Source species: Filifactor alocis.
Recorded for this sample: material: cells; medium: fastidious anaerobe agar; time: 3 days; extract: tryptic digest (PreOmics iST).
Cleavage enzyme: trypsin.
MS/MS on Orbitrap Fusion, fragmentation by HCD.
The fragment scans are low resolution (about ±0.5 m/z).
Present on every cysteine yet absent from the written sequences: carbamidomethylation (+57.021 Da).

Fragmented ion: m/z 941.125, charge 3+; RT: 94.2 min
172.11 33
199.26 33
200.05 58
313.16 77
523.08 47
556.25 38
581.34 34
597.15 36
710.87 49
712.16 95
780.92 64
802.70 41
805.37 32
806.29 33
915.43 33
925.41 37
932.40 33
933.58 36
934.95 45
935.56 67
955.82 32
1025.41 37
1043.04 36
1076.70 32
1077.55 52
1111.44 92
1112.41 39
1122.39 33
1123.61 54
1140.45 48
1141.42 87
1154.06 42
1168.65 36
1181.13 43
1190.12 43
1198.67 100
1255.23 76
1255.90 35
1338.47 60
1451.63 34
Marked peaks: [(172.11, "a2"), (200.05, "b2"), (313.16, "b3"), (556.25, "y10^2+"), (597.15, "y5"), (712.16, "y6"), (934.95, "precursor-H2O^3+"), (955.82, "y17^2+"), (1025.41, "b10"), (1111.44, "y10"), (1140.45, "b11"), (1141.42, "b22^2+ or y21^2+"), (1198.67, "y22^2+"), (1255.23, "y23^2+"), (1338.47, "y12"), (1451.63, "y13")]
ID: QAILDGANEIDMVINIGDVKN(deam)GDYDK, 95%
PTMs: deamidation on N21
Bond coverage: 11 of 25
Neutral mass: 2820.353 Da
Order not fixed by the main ion series: Q1-A2, D5-E9, M12-V13, N15-I16, G17-K20, G22-K26